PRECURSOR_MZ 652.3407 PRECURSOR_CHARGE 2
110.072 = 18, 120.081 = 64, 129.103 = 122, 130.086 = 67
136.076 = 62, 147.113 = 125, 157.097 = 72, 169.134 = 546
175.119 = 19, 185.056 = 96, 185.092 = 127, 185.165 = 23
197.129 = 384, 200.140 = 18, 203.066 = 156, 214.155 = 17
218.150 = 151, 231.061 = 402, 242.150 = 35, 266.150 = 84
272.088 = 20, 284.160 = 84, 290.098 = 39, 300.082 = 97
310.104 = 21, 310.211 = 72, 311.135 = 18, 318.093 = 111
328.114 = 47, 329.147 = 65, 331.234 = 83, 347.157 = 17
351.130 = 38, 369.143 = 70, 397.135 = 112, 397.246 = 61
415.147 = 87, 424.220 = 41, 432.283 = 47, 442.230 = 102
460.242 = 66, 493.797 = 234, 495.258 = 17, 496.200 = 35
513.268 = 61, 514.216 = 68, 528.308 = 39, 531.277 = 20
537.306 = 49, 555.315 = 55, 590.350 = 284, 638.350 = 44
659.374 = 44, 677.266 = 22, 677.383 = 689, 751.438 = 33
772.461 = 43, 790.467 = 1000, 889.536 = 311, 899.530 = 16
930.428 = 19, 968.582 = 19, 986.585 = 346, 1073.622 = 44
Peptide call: DDSPVLSGTTIAK 99%
Modified residues: none; Chemical formula: C55H94N14O22; Calculated mass: 1302.6667 Da; Precursor error: +0.1 ppm; Matched intensity: 85%; Bonds covered: 10 of 12; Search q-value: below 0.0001; From protein: Pectin acetylesterase (A0A3Q7HJU0); Position in protein: 471-483; Species: Solanum lycopersicum; Residues the ladder does not order: G8-T9
Assignments:
110.072 = 18 (?), 120.081 = 64 (?), 129.103 = 122 (y1-H2O), 130.086 = 67 (y1-NH3)
136.076 = 62 (?), 147.113 = 125 (y1), 157.097 = 72 (internal SP-CO), 169.134 = 546 (internal PV-CO)
175.119 = 19 (?), 185.056 = 96 (?), 185.092 = 127 (internal SP), 185.165 = 23 (?)
197.129 = 384 (internal PV), 200.140 = 18 (y2-H2O), 203.066 = 156 (a2), 214.155 = 17 (?)
218.150 = 151 (y2), 231.061 = 402 (b2), 242.150 = 35 (?), 266.150 = 84 (internal SPV-H2O)
272.088 = 20 (?), 284.160 = 84 (internal SPV), 290.098 = 39 (a3), 300.082 = 97 (b3-H2O)
310.104 = 21 (?), 310.211 = 72 (internal PVL), 311.135 = 18 (?), 318.093 = 111 (b3)
328.114 = 47 (?), 329.147 = 65 (?), 331.234 = 83 (y3), 347.157 = 17 (internal SGTT)
351.130 = 38 (?), 369.143 = 70 (?), 397.135 = 112 (b4-H2O), 397.246 = 61 (internal SPVL)
415.147 = 87 (b4), 424.220 = 41 (?), 432.283 = 47 (y4), 442.230 = 102 (?)
460.242 = 66 (?), 493.797 = 234 (y10^2), 495.258 = 17 (?), 496.200 = 35 (b5-H2O)
513.268 = 61 (?), 514.216 = 68 (b5), 528.308 = 39 (y11-H2O^2), 531.277 = 20 (?)
537.306 = 49 (?), 555.315 = 55 (internal PVLSGT), 590.350 = 284 (y6), 638.350 = 44 (?)
659.374 = 44 (y7-H2O), 677.266 = 22 (?), 677.383 = 689 (y7), 751.438 = 33 (?)
772.461 = 43 (y8-H2O), 790.467 = 1000 (y8), 889.536 = 311 (y9), 899.530 = 16 (?)
930.428 = 19 (?), 968.582 = 19 (y10-H2O), 986.585 = 346 (y10), 1073.622 = 44 (y11)

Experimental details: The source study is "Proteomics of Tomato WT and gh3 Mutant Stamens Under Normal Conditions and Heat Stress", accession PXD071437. The sample was obtained from Solanum lycopersicum. Stamens ground, lysed in SDT buffer, FASP tryptic digestion, nano-UPLC coupled to Q Exactive Plus orbitrap mass spectrometer. Sample details: strain: Micro-Tom; material: stamens from 10 mm floral buds. Digestion: trypsin.